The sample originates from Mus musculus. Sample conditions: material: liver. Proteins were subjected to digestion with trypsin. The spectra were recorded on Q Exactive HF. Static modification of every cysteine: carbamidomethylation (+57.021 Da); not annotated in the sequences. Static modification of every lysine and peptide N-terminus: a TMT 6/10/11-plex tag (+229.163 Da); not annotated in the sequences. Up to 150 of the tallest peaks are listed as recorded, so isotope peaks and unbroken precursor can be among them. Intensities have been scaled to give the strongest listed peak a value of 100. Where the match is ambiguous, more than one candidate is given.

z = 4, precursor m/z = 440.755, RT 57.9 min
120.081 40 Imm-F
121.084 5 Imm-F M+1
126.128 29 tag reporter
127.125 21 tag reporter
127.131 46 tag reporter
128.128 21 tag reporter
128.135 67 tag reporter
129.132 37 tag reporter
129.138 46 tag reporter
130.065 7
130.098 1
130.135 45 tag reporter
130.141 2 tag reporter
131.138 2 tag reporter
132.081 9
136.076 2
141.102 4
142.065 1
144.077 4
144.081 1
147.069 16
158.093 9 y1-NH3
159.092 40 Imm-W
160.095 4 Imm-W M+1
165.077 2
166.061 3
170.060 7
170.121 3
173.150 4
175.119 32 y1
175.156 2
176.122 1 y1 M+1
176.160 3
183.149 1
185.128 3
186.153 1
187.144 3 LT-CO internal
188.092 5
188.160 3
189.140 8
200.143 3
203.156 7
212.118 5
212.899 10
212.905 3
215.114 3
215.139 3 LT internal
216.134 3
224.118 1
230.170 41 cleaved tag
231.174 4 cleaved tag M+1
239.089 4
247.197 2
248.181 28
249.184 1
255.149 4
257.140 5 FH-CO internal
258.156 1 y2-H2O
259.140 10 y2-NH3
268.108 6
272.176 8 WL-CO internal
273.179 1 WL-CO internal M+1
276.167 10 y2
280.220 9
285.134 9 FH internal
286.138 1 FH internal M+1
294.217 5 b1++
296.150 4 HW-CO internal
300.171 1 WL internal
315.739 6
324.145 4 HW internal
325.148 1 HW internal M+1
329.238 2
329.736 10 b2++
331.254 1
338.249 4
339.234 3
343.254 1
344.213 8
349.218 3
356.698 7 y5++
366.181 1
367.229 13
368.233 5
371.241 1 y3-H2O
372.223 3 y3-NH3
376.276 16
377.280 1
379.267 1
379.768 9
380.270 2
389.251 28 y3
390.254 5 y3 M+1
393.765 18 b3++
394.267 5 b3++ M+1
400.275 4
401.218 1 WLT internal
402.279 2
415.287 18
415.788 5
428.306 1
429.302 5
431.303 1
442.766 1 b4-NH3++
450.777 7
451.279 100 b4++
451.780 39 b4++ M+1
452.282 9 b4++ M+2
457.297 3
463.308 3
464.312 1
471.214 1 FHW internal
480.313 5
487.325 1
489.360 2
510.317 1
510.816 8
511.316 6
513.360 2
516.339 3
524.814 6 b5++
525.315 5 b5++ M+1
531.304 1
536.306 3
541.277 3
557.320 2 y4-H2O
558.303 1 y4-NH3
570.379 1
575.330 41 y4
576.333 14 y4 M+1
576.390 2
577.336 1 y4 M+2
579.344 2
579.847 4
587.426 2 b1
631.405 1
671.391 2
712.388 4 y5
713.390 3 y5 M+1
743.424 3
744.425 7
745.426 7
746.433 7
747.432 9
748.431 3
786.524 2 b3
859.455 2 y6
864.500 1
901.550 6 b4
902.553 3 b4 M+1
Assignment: KAQDFHWLTR (secure, 99%)
Elemental formula: C76[13C]8H128N20[15N]2O19
Monoisotopic mass: 1758.9935 Da
Matched intensity: 69%
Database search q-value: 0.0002
Protein: 2-hydroxyacyl-CoA lyase 1 (Hacl1, Q9QXE0)
Order taken from the database: none